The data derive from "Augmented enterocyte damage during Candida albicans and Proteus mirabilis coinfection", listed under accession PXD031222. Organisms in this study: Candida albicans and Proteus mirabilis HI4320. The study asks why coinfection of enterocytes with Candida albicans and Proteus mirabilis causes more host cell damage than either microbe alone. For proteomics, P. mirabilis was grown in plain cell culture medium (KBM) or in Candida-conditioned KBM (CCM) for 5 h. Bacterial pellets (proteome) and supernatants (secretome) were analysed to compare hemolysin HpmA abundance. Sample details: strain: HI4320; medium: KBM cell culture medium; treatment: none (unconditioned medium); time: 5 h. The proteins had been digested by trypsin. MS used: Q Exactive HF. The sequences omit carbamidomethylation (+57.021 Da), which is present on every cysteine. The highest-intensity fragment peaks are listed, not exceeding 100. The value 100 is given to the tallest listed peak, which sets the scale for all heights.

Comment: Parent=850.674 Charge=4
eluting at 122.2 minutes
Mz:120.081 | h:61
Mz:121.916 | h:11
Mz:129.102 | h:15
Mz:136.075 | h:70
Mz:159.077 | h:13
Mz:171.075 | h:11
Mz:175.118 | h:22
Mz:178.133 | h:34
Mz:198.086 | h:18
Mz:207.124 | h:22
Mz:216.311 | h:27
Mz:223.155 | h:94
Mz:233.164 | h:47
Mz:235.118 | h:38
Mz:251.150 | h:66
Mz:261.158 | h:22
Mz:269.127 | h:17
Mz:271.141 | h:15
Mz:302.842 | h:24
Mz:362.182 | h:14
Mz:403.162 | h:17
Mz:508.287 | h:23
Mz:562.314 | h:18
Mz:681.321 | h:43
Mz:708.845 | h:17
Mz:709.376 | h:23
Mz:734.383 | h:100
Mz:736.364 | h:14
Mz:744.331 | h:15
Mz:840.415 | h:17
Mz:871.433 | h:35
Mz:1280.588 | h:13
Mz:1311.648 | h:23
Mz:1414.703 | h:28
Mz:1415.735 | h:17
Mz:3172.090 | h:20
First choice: HIEDSVPHVCELALGGTAVGTGLNTHPEYAVR
Estimated confidence: high, 90%
Elemental formula: C147H231N43O48S
Backbone bonds with an ion: 8 of 31
Protein: Fumarate hydratase class II (fumC, B4EVY7)
Species: Proteus mirabilis
Observed mass: 3398.667 Da
Residues whose order the peaks leave open: H1-I2, E3-V6, H8-V19, G20-T25, P27-E28, Y29-V31
Labelled peaks: 175.12: y1 +R, 508.29: y4 +YAV, 734.38: y6 +PE, 871.43: y7 +H, 1414.70: y13, 1311.65: y25++, 251.15: b2 +HI, 681.32: b6, 362.18: b3-H2O, 223.16: a2, 159.08: GT internal, 207.12: PH-CO internal, 235.12: PH internal, 403.16: CEL internal, 136.08: imm. Y